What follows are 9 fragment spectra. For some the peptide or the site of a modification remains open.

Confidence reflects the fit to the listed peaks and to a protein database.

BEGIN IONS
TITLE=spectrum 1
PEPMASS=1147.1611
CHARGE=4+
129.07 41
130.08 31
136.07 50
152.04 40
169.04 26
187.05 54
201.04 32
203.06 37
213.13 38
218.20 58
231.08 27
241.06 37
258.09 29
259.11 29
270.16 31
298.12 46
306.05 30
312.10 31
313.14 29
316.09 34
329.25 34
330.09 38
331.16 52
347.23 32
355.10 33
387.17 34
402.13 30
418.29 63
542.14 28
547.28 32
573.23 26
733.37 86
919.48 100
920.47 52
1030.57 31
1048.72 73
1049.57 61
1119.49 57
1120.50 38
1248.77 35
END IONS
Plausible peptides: no peptide assigned
Observed mass: 4584.615 Da

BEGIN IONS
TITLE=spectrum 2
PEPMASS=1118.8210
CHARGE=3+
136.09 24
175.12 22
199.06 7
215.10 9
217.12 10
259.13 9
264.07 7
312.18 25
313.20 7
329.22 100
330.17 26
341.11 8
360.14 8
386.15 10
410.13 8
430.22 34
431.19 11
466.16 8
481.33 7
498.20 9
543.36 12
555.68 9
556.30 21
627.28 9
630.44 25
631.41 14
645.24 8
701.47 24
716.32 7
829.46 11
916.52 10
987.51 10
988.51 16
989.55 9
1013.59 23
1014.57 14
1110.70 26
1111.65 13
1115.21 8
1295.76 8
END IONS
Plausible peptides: unknown
Observed mass: 3353.441 Da

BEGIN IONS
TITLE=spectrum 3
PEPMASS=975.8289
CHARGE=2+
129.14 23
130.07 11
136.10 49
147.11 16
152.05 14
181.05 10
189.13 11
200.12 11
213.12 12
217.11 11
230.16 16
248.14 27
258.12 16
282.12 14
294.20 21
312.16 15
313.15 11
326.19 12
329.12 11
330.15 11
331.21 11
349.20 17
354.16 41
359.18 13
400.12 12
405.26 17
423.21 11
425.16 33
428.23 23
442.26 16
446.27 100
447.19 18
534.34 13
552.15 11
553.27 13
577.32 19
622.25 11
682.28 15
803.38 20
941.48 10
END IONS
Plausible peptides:
- SENSS(ph)TQS(ph)S(ph)PEMPTTK (0.20)
- SENS(ph)STQS(ph)S(ph)PEMPTTK (0.15)
- SENSST(ph)QS(ph)S(ph)PEMPTTK (0.15)
- SENSS(ph)T(ph)QSS(ph)PEMPTTK (0.10)
Observed mass: 1949.643 Da
Interpreted peaks (top candidate): y1-H2O = 129.14, y1 = 147.11, a2 = 189.13, b2 = 217.11, y2-H2O = 230.16, y2 = 248.14, y3 = 349.20, b4-H2O = 400.12, y4-H2O = 428.23, y4 = 446.27, y4 iso1 = 447.19, y5 = 577.32, y7 = 803.38

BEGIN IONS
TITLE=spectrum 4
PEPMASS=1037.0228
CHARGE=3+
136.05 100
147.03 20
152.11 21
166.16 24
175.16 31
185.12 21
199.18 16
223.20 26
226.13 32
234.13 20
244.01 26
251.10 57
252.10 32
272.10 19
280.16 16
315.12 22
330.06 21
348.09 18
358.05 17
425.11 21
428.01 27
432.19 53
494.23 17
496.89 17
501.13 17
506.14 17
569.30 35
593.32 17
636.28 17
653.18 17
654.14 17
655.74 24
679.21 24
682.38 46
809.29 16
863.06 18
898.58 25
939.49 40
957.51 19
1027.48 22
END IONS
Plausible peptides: none found
Observed mass: 3108.047 Da

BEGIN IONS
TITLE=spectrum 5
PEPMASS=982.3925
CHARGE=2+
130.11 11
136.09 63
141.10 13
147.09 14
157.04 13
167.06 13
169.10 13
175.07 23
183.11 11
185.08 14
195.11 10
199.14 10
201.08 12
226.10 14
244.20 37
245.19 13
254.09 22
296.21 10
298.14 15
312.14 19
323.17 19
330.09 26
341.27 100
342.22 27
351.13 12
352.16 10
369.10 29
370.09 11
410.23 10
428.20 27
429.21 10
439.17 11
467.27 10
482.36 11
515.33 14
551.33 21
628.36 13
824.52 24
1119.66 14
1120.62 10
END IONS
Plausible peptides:
- S(ph)PSDLS(ph)PES(ph)PVLSSPPK (0.60)
- SPS(ph)DLS(ph)PES(ph)PVLSSPPK (0.40)
Source protein: Stathmin-3 (Stmn3, O70166)
Observed mass: 1962.770 Da
Interpreted peaks (top candidate): y1-NH3 = 130.11, y1 = 147.09, b2-H3PO4 = 167.06, y2-H2O = 226.10, y2 = 244.20, b3-H3PO4 = 254.09, y3-H2O = 323.17, y3 = 341.27, b3 = 352.16, b4-H3PO4 = 369.10, y4-H2O = 410.23, y4 = 428.20, y4 iso1 = 429.21, a4 = 439.17, b4 = 467.27, b5-H3PO4 = 482.36, y5 = 515.33, y6 = 628.36, y8 = 824.52, y11-H3PO4 = 1119.66

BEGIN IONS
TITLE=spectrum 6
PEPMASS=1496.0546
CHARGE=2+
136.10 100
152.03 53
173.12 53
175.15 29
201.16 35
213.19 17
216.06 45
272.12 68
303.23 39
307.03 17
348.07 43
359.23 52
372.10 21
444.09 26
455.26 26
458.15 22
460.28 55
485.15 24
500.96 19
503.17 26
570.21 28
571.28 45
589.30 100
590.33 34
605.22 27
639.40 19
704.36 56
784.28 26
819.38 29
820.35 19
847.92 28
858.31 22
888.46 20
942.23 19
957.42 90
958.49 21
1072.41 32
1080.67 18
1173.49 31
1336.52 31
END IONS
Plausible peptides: unassigned
Observed mass: 2990.095 Da

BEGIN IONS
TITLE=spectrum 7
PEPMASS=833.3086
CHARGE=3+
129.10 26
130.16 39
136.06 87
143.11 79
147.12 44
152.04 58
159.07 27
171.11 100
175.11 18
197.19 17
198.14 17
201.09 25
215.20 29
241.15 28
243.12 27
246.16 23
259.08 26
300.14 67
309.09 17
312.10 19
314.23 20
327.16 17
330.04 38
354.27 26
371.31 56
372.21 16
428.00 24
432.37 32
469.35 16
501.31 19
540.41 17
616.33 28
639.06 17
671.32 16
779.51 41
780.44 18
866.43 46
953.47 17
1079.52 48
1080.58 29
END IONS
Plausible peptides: no peptide assigned
Observed mass: 2496.904 Da

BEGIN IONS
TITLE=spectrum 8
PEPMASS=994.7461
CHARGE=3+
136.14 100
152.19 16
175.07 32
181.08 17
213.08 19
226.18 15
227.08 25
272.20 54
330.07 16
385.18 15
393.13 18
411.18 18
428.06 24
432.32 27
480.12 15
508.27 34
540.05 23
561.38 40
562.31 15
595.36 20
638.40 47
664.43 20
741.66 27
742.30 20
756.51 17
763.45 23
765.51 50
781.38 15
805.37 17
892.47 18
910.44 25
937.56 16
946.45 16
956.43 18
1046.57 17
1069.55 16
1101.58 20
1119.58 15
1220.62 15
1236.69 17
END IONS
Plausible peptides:
- SALVHSSVETYT(ph)PPDTSS(ph)ASEDEGSLR (0.35)
- SALVHSSVETYT(ph)PPDTS(ph)SASEDEGSLR (0.20)
- SALVHSSVETYT(ph)PPDTSSAS(ph)EDEGSLR (0.15)
Observed mass: 2981.216 Da
Interpreted peaks (top candidate): Y immonium = 136.14, y1 = 175.07, b3 = 272.20, y4 = 432.32, b5 = 508.27, y5 = 561.38, y5 iso1 = 562.31, b6 = 595.36, b7-H2O = 664.43, b8-H2O = 763.45, y15-H3PO4 2+ or y14 2+ = 765.51, b8 = 781.38, y7 = 805.37, y8 = 892.47, b9 = 910.44, y17-H3PO4 2+ = 937.56, y9-NH3 = 946.45, y19 2+ = 1101.58, y11-H3PO4 = 1119.58, y12-H3PO4 = 1220.62

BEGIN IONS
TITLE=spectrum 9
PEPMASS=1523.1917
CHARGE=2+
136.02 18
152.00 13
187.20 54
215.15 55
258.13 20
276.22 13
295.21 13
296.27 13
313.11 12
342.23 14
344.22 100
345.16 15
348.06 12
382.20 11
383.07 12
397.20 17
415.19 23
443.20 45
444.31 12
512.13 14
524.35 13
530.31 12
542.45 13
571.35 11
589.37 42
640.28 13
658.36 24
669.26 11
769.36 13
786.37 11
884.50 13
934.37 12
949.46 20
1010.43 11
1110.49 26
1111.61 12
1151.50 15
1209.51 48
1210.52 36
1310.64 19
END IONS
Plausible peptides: no reliable match
Observed mass: 3044.369 Da

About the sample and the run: The sample originates from Mus musculus. Note that the instrument was Orbitrap Fusion Lumos. Low-resolution MS/MS; allow 0.5 m/z on fragment masses.